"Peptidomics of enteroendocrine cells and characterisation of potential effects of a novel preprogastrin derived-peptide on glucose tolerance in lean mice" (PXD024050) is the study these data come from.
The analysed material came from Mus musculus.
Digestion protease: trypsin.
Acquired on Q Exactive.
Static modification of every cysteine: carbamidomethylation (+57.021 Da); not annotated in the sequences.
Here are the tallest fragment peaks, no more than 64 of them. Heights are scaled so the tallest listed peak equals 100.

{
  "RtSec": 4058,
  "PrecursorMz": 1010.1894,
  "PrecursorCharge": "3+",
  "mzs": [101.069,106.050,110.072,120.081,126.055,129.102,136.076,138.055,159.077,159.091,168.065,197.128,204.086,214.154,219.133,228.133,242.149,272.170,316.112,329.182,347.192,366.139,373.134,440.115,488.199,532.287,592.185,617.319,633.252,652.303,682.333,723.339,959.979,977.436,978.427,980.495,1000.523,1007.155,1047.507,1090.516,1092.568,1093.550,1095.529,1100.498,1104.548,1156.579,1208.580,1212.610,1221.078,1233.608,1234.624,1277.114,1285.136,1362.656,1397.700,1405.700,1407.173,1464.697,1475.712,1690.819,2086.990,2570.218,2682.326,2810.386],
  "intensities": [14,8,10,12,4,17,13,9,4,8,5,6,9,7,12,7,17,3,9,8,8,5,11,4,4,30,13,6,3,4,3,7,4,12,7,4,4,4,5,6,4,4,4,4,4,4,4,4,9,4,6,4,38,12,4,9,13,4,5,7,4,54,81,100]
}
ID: DAEATYLARIEELNTQVAVHSEQIQIS [0.90]
Modifications: none
Elemental formula: C130H210N36O47
Intensity explained: 57%
Cleavages seen: 13 of 26
Ion assignments: b25 at 2810.39 | b24 at 2682.33 | b23^2 at 1285.14 | int QI at 242.15 | imm(Q) at 101.07 | imm(Y) at 136.08 | b12 at 1362.66 | y2 at 219.13 | imm(H) at 110.07 | b3 at 316.11 | b25^2 at 1405.70 | b22^2 at 1221.08 | y1 at 106.05 | y3-H2O at 329.18 | y3 at 347.19 | int QI-CO at 214.15 | int LN at 228.13 | b15 at 1690.82 | b11^2 at 617.32 | b13 at 1475.71 | b10 at 1104.55 | b21^2 at 1156.58 | b11 at 1233.61 | a2 at 159.08 | y10-H2O at 1093.55 | b5 at 488.20 | b6-H2O at 633.25